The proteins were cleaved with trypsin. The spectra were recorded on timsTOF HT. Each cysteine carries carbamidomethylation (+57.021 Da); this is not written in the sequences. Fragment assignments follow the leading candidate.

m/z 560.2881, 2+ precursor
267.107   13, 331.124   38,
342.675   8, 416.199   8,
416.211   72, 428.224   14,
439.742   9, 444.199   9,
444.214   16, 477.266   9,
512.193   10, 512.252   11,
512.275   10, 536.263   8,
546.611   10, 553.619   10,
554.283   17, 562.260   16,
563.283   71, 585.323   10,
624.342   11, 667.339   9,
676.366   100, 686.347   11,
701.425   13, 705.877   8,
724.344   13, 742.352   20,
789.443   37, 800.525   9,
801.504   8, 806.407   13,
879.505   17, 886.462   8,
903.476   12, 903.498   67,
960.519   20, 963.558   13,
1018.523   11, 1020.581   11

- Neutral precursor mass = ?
  It is 1118.562 Da, since (m/z − 1.00728) × 2 gives that value.

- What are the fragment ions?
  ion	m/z
y4	416.211
y5	563.283
y6	676.366
y7	789.443
y8	903.498
y9	1018.523
b3	331.124
b4	444.214
y8-NH3	886.462
b6-H2O	686.347

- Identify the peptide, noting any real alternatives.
  TDNILFGPDK, probability 0.99

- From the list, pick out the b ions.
  b3 and b4.

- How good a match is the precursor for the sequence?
  The computed m/z is 560.2877; the error is therefore +0.8 ppm.

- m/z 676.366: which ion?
  m/z 676.366 is assigned as y6, that is, the last 6 residues (LFGPDK), charge 1+.